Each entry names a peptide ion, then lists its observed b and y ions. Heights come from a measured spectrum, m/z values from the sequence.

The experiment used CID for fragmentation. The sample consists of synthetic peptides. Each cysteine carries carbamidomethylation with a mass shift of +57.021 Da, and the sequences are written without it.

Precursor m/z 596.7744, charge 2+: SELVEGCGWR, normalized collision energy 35
-----
picco 175.119: 2 y(1)
picco 217.082: 18 b(2)
picco 318.140: 1 y(5)^2+
picco 330.166: 37 b(3)
picco 361.198: 5 y(2)
picco 382.661: 1 y(6)^2+
picco 418.220: 11 y(3)
picco 429.234: 27 b(4)
picco 432.195: 1 y(7)^2+
picco 488.737: 41 y(8)^2+
picco 553.258: 2 y(9)^2+
picco 558.277: 24 b(5)
picco 578.250: 12 y(4)
picco 615.298: 3 b(6)
picco 635.272: 63 y(5)
picco 764.314: 100 y(6)
picco 775.329: 6 b(7)
picco 832.351: 3 b(8)
picco 863.383: 41 y(7)
picco 976.467: 21 y(8)
picco 1018.430: 9 b(9)
picco 1105.510: 1 y(9)
-----

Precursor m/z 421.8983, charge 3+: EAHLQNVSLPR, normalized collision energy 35
-----
picco 175.119: 1 y(1)
picco 193.132: 1 y(3)^2+
picco 201.087: 1 b(2)
picco 226.119: 1 b(4)^2+
picco 236.648: 3 y(4)^2+
picco 272.172: 8 y(2)
picco 286.182: 2 y(5)^2+
picco 290.148: 1 b(5)^2+
picco 338.146: 5 b(3)
picco 343.203: 2 y(6)^2+
picco 347.169: 3 b(6)^2+
picco 385.256: 12 y(3)
picco 396.704: 66 b(7)^2+
picco 407.233: 1 y(7)^2+
picco 440.220: 4 b(8)^2+
picco 451.230: 2 b(4)
picco 463.775: 1 y(8)^2+
picco 472.288: 100 y(4)
picco 496.762: 1 b(9)^2+
picco 567.823: 1 y(10)^2+
picco 571.356: 2 y(5)
picco 579.289: 2 b(5)
picco 685.399: 1 y(6)
picco 693.331: 6 b(6)
picco 792.400: 1 b(7)
picco 879.432: 1 b(8)
-----

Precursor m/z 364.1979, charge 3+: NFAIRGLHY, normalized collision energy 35
-----
picco 160.074: 1 y(2)^2+
picco 182.081: 2 y(1)
picco 245.126: 1 y(4)^2+
picco 262.119: 18 b(2)
picco 301.674: 1 b(5)^2+
picco 319.140: 1 y(2)
picco 323.177: 14 y(5)^2+
picco 330.185: 1 b(6)^2+
picco 333.156: 3 b(3)
picco 379.719: 42 y(6)^2+
picco 415.238: 100 y(7)^2+
picco 432.224: 1 y(3)
picco 446.240: 1 b(4)
picco 455.256: 3 b(8)^2+
picco 488.772: 20 y(8)^2+
picco 489.246: 13 y(4)
picco 645.347: 1 y(5)
picco 758.431: 1 y(6)
picco 772.446: 1 b(7)
picco 829.468: 1 y(7)
-----

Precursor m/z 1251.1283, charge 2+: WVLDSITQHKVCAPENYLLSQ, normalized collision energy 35
-----
picco 399.239: 3 b(3)
picco 460.277: 2 y(4)
picco 514.266: 6 b(4)
picco 601.298: 8 b(5)
picco 623.340: 7 y(5)
picco 654.359: 4 b(11)^2+
picco 711.358: 3 y(12)^2+
picco 714.382: 10 b(6)
picco 734.374: 6 b(12)^2+
picco 737.383: 7 y(6)
picco 769.893: 4 b(13)^2+
picco 779.888: 4 y(13)^2+
picco 815.430: 7 b(7)
picco 818.419: 7 b(14)^2+
picco 843.917: 5 y(14)^2+
picco 866.425: 6 y(7)
picco 882.941: 5 b(15)^2+
picco 894.441: 6 y(15)^2+
picco 939.962: 11 b(16)^2+
picco 943.488: 20 b(8)
picco 950.983: 5 y(16)^2+
picco 963.478: 60 y(8)
picco 1021.494: 52 b(17)^2+
picco 1034.515: 32 y(9)
picco 1052.012: 20 y(18)^2+
picco 1080.547: 49 b(9)
picco 1158.089: 17 y(20)^2+
picco 1178.094: 49 b(20)^2+
picco 1194.546: 27 y(10)
picco 1208.642: 41 b(10)
picco 1293.614: 6 y(11)
picco 1307.711: 33 b(11)
picco 1421.709: 30 y(12)
picco 1467.741: 36 b(12)
picco 1538.778: 100 b(13)
picco 1558.768: 31 y(13)
picco 1635.831: 4 b(14)
picco 1686.827: 5 y(14)
picco 1764.874: 22 b(15)
picco 1787.875: 19 y(15)
picco 1878.917: 4 b(16)
picco 1900.959: 3 y(16)
picco 1987.991: 5 y(17)
-----

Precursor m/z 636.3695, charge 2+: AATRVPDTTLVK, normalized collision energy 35
-----
picco 244.129: 7 b(3)
picco 246.181: 22 y(2)
picco 356.193: 2 b(7)^2+
picco 359.265: 8 y(3)
picco 387.224: 3 y(7)^2+
picco 400.230: 13 b(4)
picco 406.717: 2 b(8)^2+
picco 436.758: 10 y(8)^2+
picco 457.241: 5 b(9)^2+
picco 460.313: 9 y(4)
picco 499.299: 18 b(5)
picco 513.783: 24 b(10)^2+
picco 514.809: 23 y(9)^2+
picco 561.361: 87 y(5)
picco 563.317: 10 b(11)^2+
picco 565.332: 10 y(10)^2+
picco 596.352: 3 b(6)
picco 676.388: 3 y(6)
picco 711.378: 100 b(7)
picco 773.440: 15 y(7)
picco 812.426: 9 b(8)
picco 872.509: 10 y(8)
picco 913.474: 29 b(9)
picco 1026.558: 63 b(10)
picco 1028.610: 10 y(9)
picco 1125.626: 65 b(11)
picco 1129.658: 1 y(10)
-----

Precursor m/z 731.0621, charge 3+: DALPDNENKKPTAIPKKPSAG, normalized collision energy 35
-----
picco 230.132: 1 y(5)^2+
picco 234.108: 1 y(3)
picco 294.179: 1 y(6)^2+
picco 300.155: 3 b(3)
picco 331.161: 3 y(4)
picco 342.706: 2 y(7)^2+
picco 397.208: 1 b(4)
picco 399.248: 1 y(8)^2+
picco 434.766: 1 y(9)^2+
picco 459.256: 4 y(5)
picco 485.290: 1 y(10)^2+
picco 499.233: 1 b(9)^2+
picco 512.235: 1 b(5)
picco 533.816: 11 y(11)^2+
picco 563.280: 1 b(10)^2+
picco 587.351: 2 y(6)
picco 597.864: 3 y(12)^2+
picco 611.807: 1 b(11)^2+
picco 626.278: 1 b(6)
picco 661.911: 4 y(13)^2+
picco 684.404: 33 y(7)
picco 718.933: 3 y(14)^2+
picco 754.391: 2 b(14)^2+
picco 755.321: 3 b(7)
picco 783.454: 2 y(15)^2+
picco 797.488: 3 y(8)
picco 802.918: 1 b(15)^2+
picco 840.476: 11 y(16)^2+
picco 866.965: 1 b(16)^2+
picco 868.525: 2 y(9)
picco 869.364: 1 b(8)
picco 897.989: 4 y(17)^2+
picco 931.013: 10 b(17)^2+
picco 946.515: 100 y(18)^2+
picco 969.573: 1 y(10)
picco 979.539: 1 b(18)^2+
picco 997.458: 1 b(9)
picco 1003.057: 1 y(19)^2+
picco 1023.055: 1 b(19)^2+
picco 1038.576: 1 y(20)^2+
picco 1058.573: 1 b(20)^2+
picco 1066.625: 7 y(11)
picco 1125.553: 6 b(10)
picco 1194.720: 1 y(12)
picco 1222.606: 1 b(11)
picco 1322.815: 1 y(13)
picco 1323.654: 1 b(12)
picco 1394.691: 1 b(13)
picco 1436.858: 1 y(14)
picco 1507.775: 1 b(14)
picco 1604.828: 1 b(15)
-----

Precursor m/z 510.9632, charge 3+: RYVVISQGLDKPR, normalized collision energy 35
-----
picco 175.119: 8 y(1)
picco 200.637: 17 y(3)^2+
picco 210.124: 1 b(3)^2+
picco 258.150: 4 y(4)^2+
picco 259.658: 2 b(4)^2+
picco 272.172: 33 y(2)
picco 314.692: 10 y(5)^2+
picco 316.200: 5 b(5)^2+
picco 320.172: 2 b(2)
picco 343.203: 32 y(6)^2+
picco 359.716: 14 b(6)^2+
picco 400.267: 58 y(3)
picco 407.233: 9 y(7)^2+
picco 419.240: 16 b(3)
picco 450.749: 36 y(8)^2+
picco 452.256: 20 b(8)^2+
picco 515.294: 9 y(4)
picco 518.309: 70 b(4)
picco 556.825: 5 y(10)^2+
picco 566.311: 1 b(10)^2+
picco 606.359: 2 y(11)^2+
picco 628.378: 25 y(5)
picco 630.359: 10 b(11)^2+
picco 631.393: 88 b(5)
picco 685.399: 100 y(6)
picco 687.891: 12 y(12)^2+
picco 718.425: 26 b(6)
picco 813.458: 10 y(7)
picco 846.483: 17 b(7)
picco 900.490: 19 y(8)
picco 903.505: 28 b(8)
picco 1013.574: 2 y(9)
picco 1016.589: 3 b(9)
picco 1112.642: 1 y(10)
picco 1131.616: 19 b(10)
picco 1211.711: 1 y(11)
picco 1259.711: 1 b(11)
picco 1374.774: 1 y(12)
-----